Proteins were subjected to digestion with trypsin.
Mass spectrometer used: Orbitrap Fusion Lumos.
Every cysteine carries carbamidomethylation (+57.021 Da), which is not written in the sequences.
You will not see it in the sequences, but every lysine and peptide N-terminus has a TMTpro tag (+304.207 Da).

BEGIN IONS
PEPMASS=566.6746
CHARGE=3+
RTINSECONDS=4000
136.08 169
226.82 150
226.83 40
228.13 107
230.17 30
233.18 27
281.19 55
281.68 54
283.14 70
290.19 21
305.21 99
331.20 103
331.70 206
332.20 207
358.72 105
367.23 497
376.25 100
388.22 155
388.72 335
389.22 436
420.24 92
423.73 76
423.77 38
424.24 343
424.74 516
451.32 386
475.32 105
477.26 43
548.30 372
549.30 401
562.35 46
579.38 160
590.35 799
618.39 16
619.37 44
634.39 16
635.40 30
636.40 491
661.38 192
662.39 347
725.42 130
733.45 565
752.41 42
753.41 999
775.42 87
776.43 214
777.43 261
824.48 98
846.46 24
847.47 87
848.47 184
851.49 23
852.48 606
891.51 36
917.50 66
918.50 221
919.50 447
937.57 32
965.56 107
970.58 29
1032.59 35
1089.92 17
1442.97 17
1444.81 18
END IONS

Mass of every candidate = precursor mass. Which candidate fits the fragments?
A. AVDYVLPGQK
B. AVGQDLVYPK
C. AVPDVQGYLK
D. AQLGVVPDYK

Answer: A

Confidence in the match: firm, 99%
Ion assignments: 753.41 -> b4, 590.35 -> b3, 852.48 -> b5, 733.45 -> y4, 367.23 -> y4^2+, 636.40 -> y3, 451.32 -> y1, 136.08 -> imm Y, 579.38 -> y2, 725.42 -> a4, 965.56 -> b6, 475.32 -> b2, 358.72 -> y4-17^2+, 376.25 -> b1, 305.21 -> intact tag, 824.48 -> a5, 283.14 -> internal PGQ, 281.68 -> y2-17^2+, 562.35 -> a3, 619.37 -> y3-17, 423.77 -> y5^2+, 937.57 -> a6, 290.19 -> y2^2+, 618.39 -> y3-18